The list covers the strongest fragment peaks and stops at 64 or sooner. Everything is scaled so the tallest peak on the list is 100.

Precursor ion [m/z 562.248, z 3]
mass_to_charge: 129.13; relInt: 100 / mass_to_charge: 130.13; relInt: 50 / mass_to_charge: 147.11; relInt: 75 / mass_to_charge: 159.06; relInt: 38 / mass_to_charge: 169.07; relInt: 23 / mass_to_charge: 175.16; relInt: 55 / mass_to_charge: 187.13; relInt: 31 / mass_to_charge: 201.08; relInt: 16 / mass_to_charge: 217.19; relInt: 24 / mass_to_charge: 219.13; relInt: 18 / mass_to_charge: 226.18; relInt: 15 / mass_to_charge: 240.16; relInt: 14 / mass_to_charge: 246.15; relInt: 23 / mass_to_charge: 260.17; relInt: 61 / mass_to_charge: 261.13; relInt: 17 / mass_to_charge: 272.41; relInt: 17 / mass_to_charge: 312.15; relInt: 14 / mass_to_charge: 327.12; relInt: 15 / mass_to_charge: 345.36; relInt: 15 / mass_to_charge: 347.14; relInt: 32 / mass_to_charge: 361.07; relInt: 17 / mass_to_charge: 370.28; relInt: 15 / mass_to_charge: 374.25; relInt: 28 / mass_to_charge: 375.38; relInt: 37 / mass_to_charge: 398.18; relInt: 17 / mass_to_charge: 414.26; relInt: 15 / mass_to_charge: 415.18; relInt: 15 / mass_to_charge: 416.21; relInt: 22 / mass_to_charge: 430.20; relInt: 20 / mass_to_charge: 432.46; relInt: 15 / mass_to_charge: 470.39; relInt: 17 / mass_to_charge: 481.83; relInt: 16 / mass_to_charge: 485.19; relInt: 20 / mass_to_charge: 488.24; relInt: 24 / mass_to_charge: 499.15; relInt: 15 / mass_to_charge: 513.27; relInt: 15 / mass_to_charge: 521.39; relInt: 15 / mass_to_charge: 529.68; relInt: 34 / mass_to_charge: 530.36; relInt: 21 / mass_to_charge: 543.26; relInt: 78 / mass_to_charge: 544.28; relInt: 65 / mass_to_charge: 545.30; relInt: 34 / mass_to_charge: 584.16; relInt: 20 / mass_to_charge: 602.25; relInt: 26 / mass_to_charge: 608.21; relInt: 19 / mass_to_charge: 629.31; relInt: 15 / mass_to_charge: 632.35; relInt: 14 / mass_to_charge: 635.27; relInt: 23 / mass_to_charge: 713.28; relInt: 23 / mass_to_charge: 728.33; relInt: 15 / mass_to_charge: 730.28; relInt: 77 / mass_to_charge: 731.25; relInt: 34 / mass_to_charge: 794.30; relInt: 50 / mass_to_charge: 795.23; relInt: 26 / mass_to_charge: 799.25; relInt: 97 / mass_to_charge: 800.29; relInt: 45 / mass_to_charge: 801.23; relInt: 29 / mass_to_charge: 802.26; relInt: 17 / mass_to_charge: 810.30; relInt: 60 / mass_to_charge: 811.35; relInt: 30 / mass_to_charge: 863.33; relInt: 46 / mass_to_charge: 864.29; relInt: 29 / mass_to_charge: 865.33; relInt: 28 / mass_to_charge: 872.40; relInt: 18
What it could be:
* SATRS[+79.9663]KDLDQY[+79.9663]LK: possible
* SAT[+79.9663]RSKDLDQY[+79.9663]LK: unlikely
* S[+79.9663]ATRSKDLDQY[+79.9663]LK: unlikely
The site of the modification is ambiguous.
Protein: Centromere-associated protein E (Cenpe, Q6RT24) | Protein positions: 2156-2168
Annotated peaks (top candidate): y1 = 147.11; y6^2 = 430.20; y9^2 = 635.27; y12^2 = 799.25; b2 = 159.06; b4 = 416.21; b8^2 = 470.39; y1-18 = 129.13; b4-18 = 398.18; y2 or b3 = 260.17; b5-98 or y3-18 = 485.19; b11^2 or y10^2 = 713.28; y5-18 or b7-98 = 728.33; p-98^3 = 529.68

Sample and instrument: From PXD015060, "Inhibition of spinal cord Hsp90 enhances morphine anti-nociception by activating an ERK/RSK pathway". The material is from Mus musculus. Sample details: material: spinal cord lysate; extract: SDS-PAGE gel slice, in-gel trypsin digest. The data come from Orbitrap Fusion Lumos. MS2 resolution: low (0.5 m/z tolerance).